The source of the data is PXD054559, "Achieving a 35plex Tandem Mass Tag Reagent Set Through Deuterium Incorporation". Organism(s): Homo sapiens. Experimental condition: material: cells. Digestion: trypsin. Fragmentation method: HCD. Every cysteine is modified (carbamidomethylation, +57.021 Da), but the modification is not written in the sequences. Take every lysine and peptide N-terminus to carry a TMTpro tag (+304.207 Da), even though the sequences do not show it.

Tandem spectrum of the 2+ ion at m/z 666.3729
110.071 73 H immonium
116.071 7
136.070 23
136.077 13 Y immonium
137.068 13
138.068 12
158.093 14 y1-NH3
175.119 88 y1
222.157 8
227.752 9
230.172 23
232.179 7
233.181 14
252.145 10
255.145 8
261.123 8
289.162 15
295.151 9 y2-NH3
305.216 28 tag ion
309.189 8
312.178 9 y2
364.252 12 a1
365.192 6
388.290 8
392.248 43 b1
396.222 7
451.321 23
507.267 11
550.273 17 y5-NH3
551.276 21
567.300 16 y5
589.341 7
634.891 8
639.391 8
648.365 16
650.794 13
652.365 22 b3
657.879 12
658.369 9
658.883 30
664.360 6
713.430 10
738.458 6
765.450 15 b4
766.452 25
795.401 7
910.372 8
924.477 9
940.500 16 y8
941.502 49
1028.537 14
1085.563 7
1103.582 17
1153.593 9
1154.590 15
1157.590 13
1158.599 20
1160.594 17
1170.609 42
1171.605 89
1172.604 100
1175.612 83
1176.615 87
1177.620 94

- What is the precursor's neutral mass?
  In daltons, 1330.731, from (m/z − 1.00728) × 2.

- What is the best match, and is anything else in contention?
  SPYLPSAHR
Confidence in the match: 0.98

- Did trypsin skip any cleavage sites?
  None.

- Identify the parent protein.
  Tubulin gamma-2 chain (TUBG2, Q9NRH3), residues 364 to 372 (shared; other genes: 1).